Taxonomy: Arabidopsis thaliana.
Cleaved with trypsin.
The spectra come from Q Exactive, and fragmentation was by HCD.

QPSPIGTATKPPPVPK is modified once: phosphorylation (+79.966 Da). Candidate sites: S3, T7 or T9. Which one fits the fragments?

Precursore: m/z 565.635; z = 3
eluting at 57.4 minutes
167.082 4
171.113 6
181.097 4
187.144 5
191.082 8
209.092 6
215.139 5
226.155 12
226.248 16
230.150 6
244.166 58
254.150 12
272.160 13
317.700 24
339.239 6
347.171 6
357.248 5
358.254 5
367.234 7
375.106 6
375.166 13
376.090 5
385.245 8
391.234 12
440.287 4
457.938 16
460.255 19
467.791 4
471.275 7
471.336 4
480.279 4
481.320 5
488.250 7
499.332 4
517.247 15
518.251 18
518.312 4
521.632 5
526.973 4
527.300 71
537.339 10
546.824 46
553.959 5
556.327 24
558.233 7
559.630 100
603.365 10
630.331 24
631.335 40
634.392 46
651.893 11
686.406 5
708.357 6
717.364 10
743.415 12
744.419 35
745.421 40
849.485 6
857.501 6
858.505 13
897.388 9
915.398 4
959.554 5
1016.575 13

Position of the modification: S3. Written out: QPS(ph)PIGTATKPPPVPK. y11^2 at 546.824, y12^2 at 603.365 and y13^2 at 651.893 can be explained by S3 but not by T7. The signal assigned to y11^2 at 546.824, y12^2 at 603.365 and y13^2 at 651.893 is compatible with S3 and not with T9.

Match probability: 0.99
Ions assigned: b2-NH3 = 209.092, y2-H2O = 226.155, y2 = 244.166, y6^2 = 317.700, b3-H2O = 375.106, b3-NH3 = 376.090, int. PPPV = 391.234, y4 = 440.287, y9^2 = 467.791, y10^2 = 518.312, y5 = 537.339, y11^2 = 546.824, precursor-H2O^3 = 559.630, y12^2 = 603.365, y6 = 634.392, y13^2 = 651.893, y14-H3PO4^2 = 686.406, b14-H2O^2 = 717.364, b9-H2O = 915.398
Another precursor seems to contribute: LGTLLINNNR (2+), giving b2 = 171.113, b3 = 272.160, b4 = 385.245, y4 = 517.247, y5 = 630.331, y6 = 743.415